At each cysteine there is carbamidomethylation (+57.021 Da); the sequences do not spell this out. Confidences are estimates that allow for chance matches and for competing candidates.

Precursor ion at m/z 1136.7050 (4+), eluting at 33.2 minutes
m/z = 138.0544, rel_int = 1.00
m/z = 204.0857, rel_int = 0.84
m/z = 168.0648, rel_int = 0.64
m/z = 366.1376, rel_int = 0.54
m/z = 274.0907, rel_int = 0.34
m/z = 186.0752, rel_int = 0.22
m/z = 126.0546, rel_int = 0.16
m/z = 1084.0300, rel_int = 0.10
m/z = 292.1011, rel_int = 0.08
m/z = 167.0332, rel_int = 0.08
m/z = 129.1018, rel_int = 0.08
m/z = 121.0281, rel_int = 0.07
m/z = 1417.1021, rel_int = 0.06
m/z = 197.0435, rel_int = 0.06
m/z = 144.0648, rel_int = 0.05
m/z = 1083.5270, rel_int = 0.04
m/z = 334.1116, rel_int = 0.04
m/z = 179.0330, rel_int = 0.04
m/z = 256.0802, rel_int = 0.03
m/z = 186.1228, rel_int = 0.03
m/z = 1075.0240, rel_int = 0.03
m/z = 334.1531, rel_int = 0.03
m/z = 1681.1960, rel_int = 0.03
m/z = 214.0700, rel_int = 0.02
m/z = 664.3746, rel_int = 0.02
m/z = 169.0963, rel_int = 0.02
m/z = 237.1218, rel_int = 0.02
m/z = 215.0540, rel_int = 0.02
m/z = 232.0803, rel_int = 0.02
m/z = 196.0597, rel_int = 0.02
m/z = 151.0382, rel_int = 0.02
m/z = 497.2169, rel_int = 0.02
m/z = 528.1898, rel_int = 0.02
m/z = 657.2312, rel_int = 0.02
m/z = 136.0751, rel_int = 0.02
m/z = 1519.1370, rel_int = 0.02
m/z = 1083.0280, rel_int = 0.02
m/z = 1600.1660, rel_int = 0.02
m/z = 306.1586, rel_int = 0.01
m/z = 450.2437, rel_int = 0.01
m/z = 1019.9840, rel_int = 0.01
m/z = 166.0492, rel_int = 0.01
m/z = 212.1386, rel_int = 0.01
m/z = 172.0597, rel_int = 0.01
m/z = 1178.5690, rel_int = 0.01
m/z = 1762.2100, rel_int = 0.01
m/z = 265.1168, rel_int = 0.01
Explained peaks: -
Putative peptide: no peptide assigned

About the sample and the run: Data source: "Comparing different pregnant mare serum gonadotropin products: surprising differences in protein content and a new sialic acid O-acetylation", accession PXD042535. The analysed material came from Equus caballus. Conditions of this sample: material: pregnant mare serum gonadotropin product; product: company B. The peptides come from proteins digested with trypsin. Recorded on Q Exactive.